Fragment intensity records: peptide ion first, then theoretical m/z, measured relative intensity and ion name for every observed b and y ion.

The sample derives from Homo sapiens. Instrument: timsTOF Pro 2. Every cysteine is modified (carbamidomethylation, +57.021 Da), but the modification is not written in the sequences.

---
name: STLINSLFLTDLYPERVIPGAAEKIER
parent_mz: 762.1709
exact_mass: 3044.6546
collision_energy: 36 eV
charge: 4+
mass_to_charge: [1215.6732, 1159.1312, 970.5316, 864.4756, 485.7694, 1029.0549, 1085.5969, 616.3301, 782.9439, 1151.1281, 529.2980]
y: [100, 75, 67, 65, 51, 51, 48, 45, 40, 33, 29]
label: ["y21++", "y20++", "y9+", "y15++", "y9++", "y18++", "y19++", "b6+", "y14++", "b21++", "b5+"]

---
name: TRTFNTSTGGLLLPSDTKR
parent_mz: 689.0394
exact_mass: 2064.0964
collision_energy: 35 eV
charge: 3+
mass_to_charge: [703.3734, 408.7323, 1023.4854, 1249.6536, 352.1903, 512.2463, 672.8777, 780.4230, 816.4574, 929.5414, 606.3206, 1156.6685, 361.1850, 625.3304, 568.7884, 909.4424, 1136.5695, 721.3628, 1362.7375, 1042.6255, 404.2616, 519.2885, 681.8724, 808.3948, 1099.6470, 1257.7162, 506.2722]
y: [100, 63, 48, 44, 42, 37, 34, 33, 33, 33, 29, 27, 26, 26, 24, 18, 18, 18, 18, 16, 15, 15, 14, 8, 7, 7, 7]
label: ["y6+", "y7++", "b10+", "b12+", "y6++", "b10++", "y13++", "y15++", "y7+", "y8+", "y5+", "y11+", "b6++", "b12++", "b11++", "b8+", "b11+", "b6+", "b13+", "y9+", "y3+", "y4+", "b13++", "b7+", "y10+", "y12+", "b4+"]

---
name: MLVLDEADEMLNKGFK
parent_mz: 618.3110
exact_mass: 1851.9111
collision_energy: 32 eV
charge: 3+
mass_to_charge: [698.8243, 294.1812, 641.3108, 593.3406, 837.4651, 755.3663, 479.2976, 1081.5347, 351.2027, 576.7896, 966.5077, 1152.5718, 706.4246, 1509.7253, 1396.6414]
y: [100, 99, 62, 57, 57, 56, 42, 34, 33, 30, 29, 28, 15, 15, 14]
label: ["y12++", "y2+", "y11++", "y5+", "y7+", "y13++", "y4+", "y9+", "y3+", "y10++", "y8+", "y10+", "y6+", "y13+", "y12+"]

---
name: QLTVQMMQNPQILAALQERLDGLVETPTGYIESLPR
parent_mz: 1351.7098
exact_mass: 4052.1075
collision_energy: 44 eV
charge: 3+
mass_to_charge: [1547.3326, 960.4641, 272.1717, 442.2660, 1229.1528, 343.1976, 1611.3618, 1490.3112, 1346.2197, 1074.5071, 1132.5997, 570.3246, 601.3304, 832.4056, 472.2878, 1560.3151, 1412.7025]
y: [100, 69, 62, 41, 39, 35, 35, 34, 32, 31, 28, 27, 27, 26, 24, 13, 12]
label: ["y28++", "b8+", "y2+", "b4+", "y22++", "b3+", "y29++", "y27++", "b24++", "b9+", "y10+", "b5+", "y5+", "b7+", "y4+", "b28++", "b12+"]

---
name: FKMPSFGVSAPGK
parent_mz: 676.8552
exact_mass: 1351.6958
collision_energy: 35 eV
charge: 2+
mass_to_charge: [276.1707, 615.3461, 738.3643, 946.4993, 407.2112, 849.4465, 301.1870, 459.2562, 591.2960, 1077.5398, 558.3246, 981.4863]
y: [100, 87, 83, 77, 75, 64, 58, 53, 40, 23, 21, 19]
label: ["b2+", "y7+", "b6+", "y10+", "b3+", "y9+", "y3+", "y5+", "b5+", "y11+", "y6+", "b9+"]

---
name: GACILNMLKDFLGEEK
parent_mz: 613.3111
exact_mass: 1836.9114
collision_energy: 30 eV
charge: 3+
mass_to_charge: [289.0965, 276.1554, 462.2195, 718.8763, 722.3719, 575.3035, 965.4938, 662.3343, 605.3128, 837.3989, 539.7926, 1078.5779, 855.4337]
y: [100, 99, 61, 52, 51, 39, 38, 35, 31, 27, 22, 17, 14]
label: ["b3+", "y2+", "y4+", "y12++", "y6+", "y5+", "y8+", "y11++", "y10++", "y7+", "y9++", "y9+", "y14++"]

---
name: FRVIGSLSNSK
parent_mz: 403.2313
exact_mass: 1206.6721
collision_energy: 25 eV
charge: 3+
mass_to_charge: [573.3508, 348.1877, 435.2198, 692.3574, 660.3828, 548.3038, 304.1768, 403.2452]
y: [100, 88, 62, 54, 49, 33, 28, 12]
label: ["b5+", "y3+", "y4+", "y7+", "b6+", "y5+", "b2+", "b3+"]

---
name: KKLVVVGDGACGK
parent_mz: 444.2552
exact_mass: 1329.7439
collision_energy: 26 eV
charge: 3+
mass_to_charge: [492.2235, 435.2020, 568.4181, 364.1649, 664.2719]
y: [100, 45, 40, 32, 16]
label: ["y5+", "y4+", "b5+", "y3+", "y7+"]

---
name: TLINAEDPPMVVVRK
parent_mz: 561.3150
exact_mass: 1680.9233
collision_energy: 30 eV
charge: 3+
mass_to_charge: [463.2862, 414.7598, 828.5124, 677.8610, 620.8395, 600.4191, 1240.6719, 501.3507, 731.4597, 402.2823, 854.4254, 925.5652]
y: [100, 83, 83, 71, 62, 61, 53, 35, 18, 15, 15, 15]
label: ["y8++", "y7++", "y7+", "y12++", "y11++", "y5+", "y11+", "y4+", "y6+", "y3+", "b8+", "y8+"]

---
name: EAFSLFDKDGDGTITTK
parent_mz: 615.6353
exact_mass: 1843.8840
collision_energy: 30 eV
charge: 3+
mass_to_charge: [649.3171, 822.9094, 749.3752, 858.4280, 1225.5371, 349.2082, 518.2695, 575.7830, 792.4098, 527.2480, 1035.5317, 462.2922, 705.8592, 1297.6271, 613.2722, 1150.5586, 620.3614, 907.4367, 735.3883]
y: [100, 86, 61, 55, 53, 46, 45, 44, 39, 38, 38, 34, 28, 27, 24, 24, 11, 11, 10]
label: ["y12++", "y15++", "y14++", "y16++", "b11+", "y3+", "y10++", "y11++", "y8+", "b9++", "y10+", "y4+", "y13++", "y12+", "b11++", "y11+", "y6+", "y9+", "y7+"]

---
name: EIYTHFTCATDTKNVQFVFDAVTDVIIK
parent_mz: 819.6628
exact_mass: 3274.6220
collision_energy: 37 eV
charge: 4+
mass_to_charge: [688.4240, 891.4118, 472.3493, 560.8160, 1123.4877, 1078.5095, 260.1969, 1028.9753, 406.1973, 487.2819, 1339.5624, 1052.4506, 973.5565, 587.3763, 1120.6249, 892.4199, 841.8776, 858.5295, 1209.5571, 562.2475, 784.8561, 955.4411, 507.2449, 787.4924, 1026.5542, 1077.0781, 1440.6100]
y: [100, 76, 69, 63, 63, 62, 53, 53, 52, 52, 52, 44, 43, 42, 40, 39, 36, 28, 26, 25, 12, 12, 11, 11, 11, 11, 11]
label: ["y6+", "b15++", "y4+", "y10++", "b9+", "b18++", "y2+", "b17++", "b3+", "y9++", "b11+", "b8+", "y9+", "y5+", "y10+", "b7+", "b14++", "y8+", "b20++", "b9++", "b13++", "b16++", "b4+", "y7+", "y18++", "y19++", "b12+"]

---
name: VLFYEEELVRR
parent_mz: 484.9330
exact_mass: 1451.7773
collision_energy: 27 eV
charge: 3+
mass_to_charge: [401.2325, 331.2201, 677.3617, 547.2855, 930.5003, 620.8196]
y: [100, 76, 76, 74, 69, 64]
label: ["y6++", "y2+", "y10++", "y8++", "y7+", "y9++"]